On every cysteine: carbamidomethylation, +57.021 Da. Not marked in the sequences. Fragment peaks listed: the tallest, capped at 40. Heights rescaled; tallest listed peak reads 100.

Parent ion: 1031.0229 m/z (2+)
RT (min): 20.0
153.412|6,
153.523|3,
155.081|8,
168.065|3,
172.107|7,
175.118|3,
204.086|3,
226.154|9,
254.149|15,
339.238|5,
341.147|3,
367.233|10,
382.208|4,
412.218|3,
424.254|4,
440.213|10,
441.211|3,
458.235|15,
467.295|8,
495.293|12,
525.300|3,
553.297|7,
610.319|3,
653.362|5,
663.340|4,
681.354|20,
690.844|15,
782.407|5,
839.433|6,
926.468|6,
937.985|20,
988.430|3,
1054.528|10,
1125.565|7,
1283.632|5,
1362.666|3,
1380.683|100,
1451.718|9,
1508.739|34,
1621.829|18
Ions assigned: 175.118: y1 +R | 458.235: y4 +PGE | 782.407: y8 | 839.433: y9 +G | 926.468: y10 +S | 1054.528: y12 +GA | 1125.565: y13 +A | 1283.632: y15 +GT | 1380.683: y16 +P | 690.844: y16^2 | 1451.718: y17 +A | 1508.739: y18 +G | 1621.829: y19 +L | 937.985: y22^2 +PGV | 341.147: b4 | 440.213: b5 +V | 553.297: b6 +L | 610.319: b7 +G | 681.354: b8 +A | 441.211: y4-17 | 1362.666: y16-18 | 663.340: b8-18 | 412.218: a5 | 525.300: a6 | 653.362: a8 | 155.081: int(PG) | 254.149: int(PGV) | 367.233: int(PGVL) | 424.254: int(PGVLG) | 495.293: int(PGVLGA)
Proposed peptide: GEPGVLGAPGTAGASGPGGLPGER
Confidence in the match: 99%
Modifications: none; Theoretical neutral mass: 2060.0287 Da; Backbone bonds with an ion: 14 of 23; Protein's organism: Canis lupus; Order taken from the database: G1-E2, P3-G4, G10-T11, G13-A14, P17-L20, P21-E23

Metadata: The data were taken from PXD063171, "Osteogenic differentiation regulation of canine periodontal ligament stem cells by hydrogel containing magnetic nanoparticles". The sample was obtained from Canis lupus lupus. Experimental condition: material: periodontal ligament stem cells. The peptides result from digestion with trypsin. The spectra were recorded on Q Exactive.